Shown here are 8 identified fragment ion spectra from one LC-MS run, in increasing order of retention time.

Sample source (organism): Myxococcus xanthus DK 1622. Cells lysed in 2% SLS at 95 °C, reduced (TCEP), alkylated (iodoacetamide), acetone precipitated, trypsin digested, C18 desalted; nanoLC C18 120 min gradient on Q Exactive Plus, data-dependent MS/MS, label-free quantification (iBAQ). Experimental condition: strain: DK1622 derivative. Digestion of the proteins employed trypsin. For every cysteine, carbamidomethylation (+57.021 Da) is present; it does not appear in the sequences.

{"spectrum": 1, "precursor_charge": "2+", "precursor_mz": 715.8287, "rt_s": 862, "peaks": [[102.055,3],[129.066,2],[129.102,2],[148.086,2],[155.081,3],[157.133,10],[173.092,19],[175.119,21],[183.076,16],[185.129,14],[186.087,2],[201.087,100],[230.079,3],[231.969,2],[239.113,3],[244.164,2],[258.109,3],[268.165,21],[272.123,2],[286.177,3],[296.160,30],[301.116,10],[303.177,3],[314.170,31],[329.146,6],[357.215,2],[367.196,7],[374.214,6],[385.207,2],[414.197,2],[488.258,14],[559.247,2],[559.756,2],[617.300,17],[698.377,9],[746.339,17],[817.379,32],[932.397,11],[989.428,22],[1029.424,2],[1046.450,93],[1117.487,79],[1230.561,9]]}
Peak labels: y_1 +R = 175.119 | y_2 +Q = 303.177 | y_3 +A = 374.214 | y_4 +N = 488.258 | y_5 +E = 617.300 | y_6 +E = 746.339 | y_7 +A = 817.379 | y_9 +GD = 989.428 | y_10 +G = 1046.450 | y_11 +A = 1117.487 | y_11++ = 559.247 | y_12 +I = 1230.561 | b_2 +EA = 201.087 | b_3 +I = 314.170 | b_4 +A = 385.207 | y_10-NH3 = 1029.424 | b_2-H2O = 183.076 | b_3-H2O = 296.160 | b_4-H2O = 367.196 | a_1 = 102.055 | a_2 = 173.092 | a_3 = 286.177 | a_4 = 357.215 | internal AG = 129.066 | internal AI-CO = 157.133 | internal AI = 185.129 | internal NA = 186.087 | internal GGD = 230.079 | internal AGGD = 301.116
Putative peptide: EAIAGGDAEENAQR
How sure: 0.99
Mods: none
Monoisotopic mass: 1429.6433 Da
Share of listed intensity explained: 89%
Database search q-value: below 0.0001
Protein match: Anthranilate phosphoribosyltransferase (trpD, Q1CZH6)

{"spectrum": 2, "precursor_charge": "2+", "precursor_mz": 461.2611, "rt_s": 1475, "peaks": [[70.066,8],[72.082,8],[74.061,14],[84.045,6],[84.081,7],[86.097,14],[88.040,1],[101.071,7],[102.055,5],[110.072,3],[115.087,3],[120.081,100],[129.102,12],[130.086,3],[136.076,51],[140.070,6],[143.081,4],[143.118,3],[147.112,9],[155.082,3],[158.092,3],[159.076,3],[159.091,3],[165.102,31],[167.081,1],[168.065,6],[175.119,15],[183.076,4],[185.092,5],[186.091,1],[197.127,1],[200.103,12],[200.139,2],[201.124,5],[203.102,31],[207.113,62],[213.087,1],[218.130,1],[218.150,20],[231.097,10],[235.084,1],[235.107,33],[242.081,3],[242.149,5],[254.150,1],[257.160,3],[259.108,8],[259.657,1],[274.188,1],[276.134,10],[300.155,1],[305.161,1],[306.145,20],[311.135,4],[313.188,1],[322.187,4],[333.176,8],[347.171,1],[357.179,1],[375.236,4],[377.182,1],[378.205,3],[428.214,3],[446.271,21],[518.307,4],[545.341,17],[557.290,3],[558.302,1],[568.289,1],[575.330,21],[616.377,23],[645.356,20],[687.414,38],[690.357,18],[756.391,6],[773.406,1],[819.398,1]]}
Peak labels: y_1 +R = 175.119 | y_2 +V = 274.188 | y_3 +T = 375.236 | y_4 +A = 446.271 | y_5 +V = 545.341 | y_6 +A = 616.377 | y_7 +A = 687.414 | b_2 +AY = 235.107 | b_3 +A = 306.145 | b_4 +A = 377.182 | y_1-NH3 = 158.092 | y_2-NH3 = 257.160 | a_2 = 207.113 | internal AAV = 242.149 | internal AAVA = 313.188 | immonium V = 72.082 | immonium T = 74.061 | immonium Y = 136.076
Putative peptide: AYAAVATVR
How sure: 0.99
Mods: none
Monoisotopic mass: 920.5080 Da
Share of listed intensity explained: 41%
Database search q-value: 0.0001
Protein match: Phosphoribosylamine--glycine ligase (purD, Q1D896)
Likely also present: TEDGPVFR (2+), giving b_2 = 231.097 | y_2 = 322.187 | y_4 = 518.307 | y_5 = 575.330 | y_6 = 690.357 | y_7 = 819.398

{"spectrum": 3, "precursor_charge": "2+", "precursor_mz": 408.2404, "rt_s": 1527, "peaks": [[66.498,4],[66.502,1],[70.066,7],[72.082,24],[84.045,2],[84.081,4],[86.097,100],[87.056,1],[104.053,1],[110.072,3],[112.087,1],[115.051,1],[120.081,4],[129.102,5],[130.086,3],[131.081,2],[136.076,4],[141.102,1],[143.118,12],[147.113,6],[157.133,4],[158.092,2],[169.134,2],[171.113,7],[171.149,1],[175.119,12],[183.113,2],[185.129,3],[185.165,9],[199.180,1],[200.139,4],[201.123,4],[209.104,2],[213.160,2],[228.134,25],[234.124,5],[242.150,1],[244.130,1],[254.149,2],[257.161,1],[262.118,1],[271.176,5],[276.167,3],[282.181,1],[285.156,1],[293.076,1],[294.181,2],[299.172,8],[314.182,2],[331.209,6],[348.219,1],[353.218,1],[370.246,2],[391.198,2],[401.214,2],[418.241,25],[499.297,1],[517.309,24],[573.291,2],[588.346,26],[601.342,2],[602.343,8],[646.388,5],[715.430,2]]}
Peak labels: y_1 +R = 175.119 | y_3 +GV = 331.209 | y_4 +S = 418.241 | y_5 +V = 517.309 | y_6 +A = 588.346 | b_2 +GG = 115.051 | b_3 +L = 228.134 | b_4 +A = 299.172 | y_1-NH3 = 158.092 | y_2-NH3 = 257.161 | y_3-NH3 = 314.182 | y_4-NH3 = 401.214 | y_5-H2O = 499.297 | a_2 = 87.056 | a_3 = 200.139 | a_4 = 271.176 | internal GL-CO = 143.118 | internal LA-CO = 157.133 | internal GL = 171.113 | internal LA = 185.129 | internal GLA = 242.150 | internal VSG = 244.130 | immonium V = 72.082 | immonium L/I = 86.097 | immonium R-NH3 = 112.087
Putative peptide: GGLAVSGVR
How sure: 0.99
Mods: none
Monoisotopic mass: 814.4661 Da
Share of listed intensity explained: 73%
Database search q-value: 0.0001
Protein match: Peptidase, S1C (Protease Do) subfamily (MXAN_4433, Q1D419)

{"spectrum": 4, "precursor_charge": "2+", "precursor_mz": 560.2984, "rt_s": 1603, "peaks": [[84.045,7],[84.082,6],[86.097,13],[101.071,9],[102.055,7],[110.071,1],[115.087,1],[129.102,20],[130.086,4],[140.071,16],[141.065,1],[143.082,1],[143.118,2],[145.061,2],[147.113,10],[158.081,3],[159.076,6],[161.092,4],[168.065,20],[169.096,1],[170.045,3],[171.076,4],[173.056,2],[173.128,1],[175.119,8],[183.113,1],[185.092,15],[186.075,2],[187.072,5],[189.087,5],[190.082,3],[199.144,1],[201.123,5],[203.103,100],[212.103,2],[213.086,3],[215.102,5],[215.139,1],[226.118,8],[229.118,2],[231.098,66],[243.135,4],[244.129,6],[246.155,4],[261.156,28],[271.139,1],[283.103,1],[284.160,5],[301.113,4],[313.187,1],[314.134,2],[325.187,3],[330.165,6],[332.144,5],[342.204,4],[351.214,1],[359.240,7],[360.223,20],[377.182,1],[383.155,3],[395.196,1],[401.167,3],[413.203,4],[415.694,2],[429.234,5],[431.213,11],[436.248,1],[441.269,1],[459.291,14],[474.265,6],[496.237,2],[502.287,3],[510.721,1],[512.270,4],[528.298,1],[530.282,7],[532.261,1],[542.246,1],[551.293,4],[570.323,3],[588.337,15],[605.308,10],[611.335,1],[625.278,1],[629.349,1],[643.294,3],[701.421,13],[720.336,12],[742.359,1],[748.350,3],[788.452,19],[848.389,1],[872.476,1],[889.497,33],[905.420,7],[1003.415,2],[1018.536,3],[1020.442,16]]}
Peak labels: y_1 +K = 147.113 | y_2 +N = 261.156 | y_3 +V = 360.223 | y_4 +V = 459.291 | y_5 +E = 588.337 | y_6 +L = 701.421 | y_6++ = 351.214 | y_7 +S = 788.452 | y_8 +T = 889.497 | y_9 +E = 1018.536 | b_2 +TE = 231.098 | b_3 +T = 332.144 | b_5 +SL = 532.261 | y_1-H2O = 129.102 | y_1-NH3 = 130.086 | y_2-NH3 = 244.129 | y_5-H2O = 570.323 | y_6-H2O++ = 342.204 | y_8-NH3 = 872.476 | y_8-H2O++ = 436.248 | b_2-H2O = 213.086 | b_3-H2O = 314.134 | b_4-H2O = 401.167 | b_6-H2O = 643.294 | b_7-H2O = 742.359 | a_2 = 203.103 | prec-H2O++ = 551.293 | internal TS-CO = 161.092 | internal TS-H2O = 171.076 | internal SL-CO = 173.128 | internal SL-H2O = 183.113 | internal TS = 189.087 | internal VV = 199.144 | internal SL = 201.123 | internal LE-CO = 215.139 | internal EV = 229.118 | internal LE = 243.135 | internal VVN = 313.187 | internal SLE = 330.165 | internal SLEV = 429.234 | internal ETSL = 431.213 | internal LEVV = 441.269 | immonium E-H2O = 84.045 | immonium K-NH3 = 84.082 | immonium L/I = 86.097 | immonium E = 102.055
Putative peptide: TETSLEVVNK
How sure: 0.99
Mods: none
Monoisotopic mass: 1118.5819 Da
Share of listed intensity explained: 67%
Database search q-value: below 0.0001
Protein match: Chaperone protein HtpG (htpG, Q1CZI7)

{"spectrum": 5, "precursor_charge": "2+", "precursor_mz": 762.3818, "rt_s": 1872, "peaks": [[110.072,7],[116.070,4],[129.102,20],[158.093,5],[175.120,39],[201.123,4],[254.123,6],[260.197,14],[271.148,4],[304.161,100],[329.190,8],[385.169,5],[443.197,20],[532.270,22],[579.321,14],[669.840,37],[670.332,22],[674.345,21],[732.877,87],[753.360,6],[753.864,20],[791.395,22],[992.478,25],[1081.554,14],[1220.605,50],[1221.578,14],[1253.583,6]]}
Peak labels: y_1 +R = 175.120 | y_2 +E = 304.161 | y_4 +ID = 532.270 | y_9 = 1081.554 | y_11 +GD = 1253.583 | b_2 +NR = 271.148 | b_4 +GD = 443.197 | b_9 = 992.478 | b_11 +ID = 1220.605 | y_1-NH3 = 158.093 | b_2-NH3 = 254.123 | prec-H2O++ = 753.360 | prec-NH3++ = 753.864 | immonium H = 110.072
Putative peptide: NRGDLHALDIDER
How sure: 0.90
Mods: none
Monoisotopic mass: 1522.7488 Da
Share of listed intensity explained: 54%
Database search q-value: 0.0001
Protein match: Methyltransferase, RsmB/NOP family (MXAN_2578, Q1D976)

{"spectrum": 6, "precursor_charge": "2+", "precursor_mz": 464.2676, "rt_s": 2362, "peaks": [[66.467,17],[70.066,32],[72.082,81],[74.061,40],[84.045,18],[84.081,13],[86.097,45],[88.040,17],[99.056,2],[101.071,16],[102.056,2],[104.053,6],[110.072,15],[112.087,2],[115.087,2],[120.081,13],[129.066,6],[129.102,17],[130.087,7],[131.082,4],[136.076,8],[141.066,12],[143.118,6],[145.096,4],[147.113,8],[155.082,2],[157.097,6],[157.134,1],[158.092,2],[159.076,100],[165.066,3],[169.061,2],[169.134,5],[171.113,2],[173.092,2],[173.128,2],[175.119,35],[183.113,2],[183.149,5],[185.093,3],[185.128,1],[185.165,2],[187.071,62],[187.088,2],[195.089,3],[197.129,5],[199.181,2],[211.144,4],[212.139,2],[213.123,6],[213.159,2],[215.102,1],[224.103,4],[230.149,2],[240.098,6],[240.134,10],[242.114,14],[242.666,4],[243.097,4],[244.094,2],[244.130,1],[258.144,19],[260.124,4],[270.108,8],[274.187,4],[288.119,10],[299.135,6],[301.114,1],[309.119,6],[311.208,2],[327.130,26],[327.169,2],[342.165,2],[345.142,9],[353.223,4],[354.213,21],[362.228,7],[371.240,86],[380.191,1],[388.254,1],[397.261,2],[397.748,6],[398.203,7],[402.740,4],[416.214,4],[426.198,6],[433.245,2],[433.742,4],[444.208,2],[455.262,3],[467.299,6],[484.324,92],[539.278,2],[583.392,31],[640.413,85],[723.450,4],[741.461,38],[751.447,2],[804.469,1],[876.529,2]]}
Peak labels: y_1 +R = 175.119 | y_2 +V = 274.187 | y_3 +P = 371.240 | y_4 +L = 484.324 | y_4++ = 242.666 | y_5 +V = 583.392 | y_6 +G = 640.413 | y_7 +T = 741.461 | b_2 +DA = 187.071 | b_3 +T = 288.119 | b_4 +G = 345.142 | b_5 +V = 444.208 | y_1-NH3 = 158.092 | y_3-NH3 = 354.213 | y_4-NH3 = 467.299 | y_7-H2O = 723.450 | y_7-H2O++ = 362.228 | y_8-H2O++ = 397.748 | b_2-H2O = 169.061 | b_3-H2O = 270.108 | b_4-H2O = 327.130 | b_5-H2O = 426.198 | b_6-H2O = 539.278 | a_1 = 88.040 | a_2 = 159.076 | a_3 = 260.124 | a_5 = 416.214 | prec-H2O++ = 455.262 | internal GV-CO = 129.102 | internal AT-CO = 145.096 | internal AT-H2O = 155.082 | internal GV = 157.097 | internal PV-CO = 169.134 | internal AT = 173.092 | internal LP-CO = 183.149 | internal VL-CO = 185.165 | internal PV = 197.129 | internal LP = 211.144 | internal VL = 213.159 | internal TGV-H2O = 240.134 | internal TGV = 258.144 | immonium P = 70.066 | immonium V = 72.082 | immonium T = 74.061 | immonium L/I = 86.097 | immonium R-NH3 = 112.087
Putative peptide: DATGVLPVR
How sure: 0.99
Mods: none
Monoisotopic mass: 926.5185 Da
Share of listed intensity explained: 78%
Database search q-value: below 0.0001
Protein match: Methyltransferase (MXAN_2293, Q1DA09)

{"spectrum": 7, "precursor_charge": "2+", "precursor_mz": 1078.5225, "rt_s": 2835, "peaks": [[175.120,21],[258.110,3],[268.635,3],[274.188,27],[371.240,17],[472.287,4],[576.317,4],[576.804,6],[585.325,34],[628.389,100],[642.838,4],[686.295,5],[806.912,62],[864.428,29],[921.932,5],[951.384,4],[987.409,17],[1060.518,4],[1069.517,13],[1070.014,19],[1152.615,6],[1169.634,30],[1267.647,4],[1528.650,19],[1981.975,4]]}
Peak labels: y_1 +R = 175.120 | y_2 +V = 274.188 | y_3 +P = 371.240 | y_5 +TR = 628.389 | y_10 = 1169.634 | y_10++ = 585.325 | y_11++ +D = 642.838 | y_14++ +AAW = 806.912 | y_15++ +D = 864.428 | y_16++ +D = 921.932 | b_7 = 686.295 | b_9 +WD = 987.409 | b_14 = 1528.650 | y_10-NH3 = 1152.615 | y_10-H2O++ = 576.317 | y_10-NH3++ = 576.804 | y_11-NH3 = 1267.647 | prec-H2O++ = 1069.517 | prec-NH3++ = 1070.014 | internal DAA = 258.110
Putative peptide: LAEDDAAWDQQGLDTRPVR
How sure: 0.99
Mods: none
Monoisotopic mass: 2155.0294 Da
Share of listed intensity explained: 96%
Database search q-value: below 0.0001
Protein match: Non-ribosomal peptide synthase/polyketide synthase (MXAN_4299, Q1D4E9)

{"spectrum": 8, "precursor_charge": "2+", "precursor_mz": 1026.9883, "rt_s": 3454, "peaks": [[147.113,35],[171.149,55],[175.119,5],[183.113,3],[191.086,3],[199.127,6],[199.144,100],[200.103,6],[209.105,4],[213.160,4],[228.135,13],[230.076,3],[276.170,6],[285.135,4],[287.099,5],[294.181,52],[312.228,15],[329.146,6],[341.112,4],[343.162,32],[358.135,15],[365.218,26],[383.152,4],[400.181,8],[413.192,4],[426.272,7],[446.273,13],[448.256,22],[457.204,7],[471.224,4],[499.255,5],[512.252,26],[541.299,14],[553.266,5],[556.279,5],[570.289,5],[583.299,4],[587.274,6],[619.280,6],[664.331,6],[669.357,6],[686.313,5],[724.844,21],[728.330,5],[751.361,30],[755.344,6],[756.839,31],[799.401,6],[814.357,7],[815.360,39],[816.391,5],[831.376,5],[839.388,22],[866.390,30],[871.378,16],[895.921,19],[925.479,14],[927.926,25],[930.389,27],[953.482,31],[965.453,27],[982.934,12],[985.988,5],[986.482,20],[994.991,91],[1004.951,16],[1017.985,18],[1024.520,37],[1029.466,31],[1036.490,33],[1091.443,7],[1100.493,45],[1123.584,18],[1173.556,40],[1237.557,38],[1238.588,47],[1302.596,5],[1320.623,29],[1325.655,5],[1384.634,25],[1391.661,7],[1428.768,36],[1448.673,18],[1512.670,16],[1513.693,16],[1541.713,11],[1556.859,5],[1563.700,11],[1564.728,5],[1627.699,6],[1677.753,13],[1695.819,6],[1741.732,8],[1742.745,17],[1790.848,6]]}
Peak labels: y_1 +K = 147.113 | y_2 +F = 294.181 | y_3 +A = 365.218 | y_4 +M[Oxidation] = 512.252 | y_6 +SE = 728.330 | y_7 +S = 815.360 | y_8 +D = 930.389 | y_9 +V = 1029.466 | y_10 +A = 1100.493 | y_11 +H = 1237.557 | y_11++ = 619.280 | y_12 +F = 1384.634 | y_14 +GA = 1512.670 | y_14++ = 756.839 | y_15 +D = 1627.699 | y_15++ = 814.357 | y_16 +N = 1741.732 | y_16++ = 871.378 | y_17++ +I = 927.926 | b_2 +VV = 199.144 | b_3 +I = 312.228 | b_4 +N = 426.272 | b_5 +D = 541.299 | b_7 +GA = 669.357 | b_9 +FH = 953.482 | b_10 +A = 1024.520 | b_11 +V = 1123.584 | b_13 +DS = 1325.655 | b_15 +SE = 1541.713 | y_2-H2O = 276.170 | y_4-CH4SO = 448.256 | y_6-CH4SO = 664.331 | y_7-CH4SO = 751.361 | y_8-CH4SO = 866.390 | y_9-CH4SO = 965.453 | y_10-CH4SO = 1036.490 | y_11-CH4SO = 1173.556 | y_12-CH4SO = 1320.623 | y_13-CH4SO = 1391.661 | y_14-CH4SO = 1448.673 | y_14-CH4SO++ = 724.844 | y_15-CH4SO = 1563.700 | y_16-CH4SO = 1677.753 | y_17-CH4SO++ = 895.921 | b_8-NH3 = 799.401 | a_2 = 171.149 | prec-CH4SO++ = 994.991 | prec-H2O++ = 1017.985 | internal HA = 209.105 | internal VI = 213.160 | internal IN = 228.135 | internal ND = 230.076 | internal FH = 285.135 | internal NDG = 287.099 | internal IND = 343.162 | internal NDGA = 358.135 | internal INDG = 400.181 | internal GAFH = 413.192
Putative peptide: VVINDGAFHAVDSSEM[Oxidation]AFK
How sure: 0.99
Mods: oxidation on M16
Monoisotopic mass: 2051.9622 Da
Share of listed intensity explained: 78%
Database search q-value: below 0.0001
Protein match: Elongation factor G 1 (fusA1, Q1D9P5)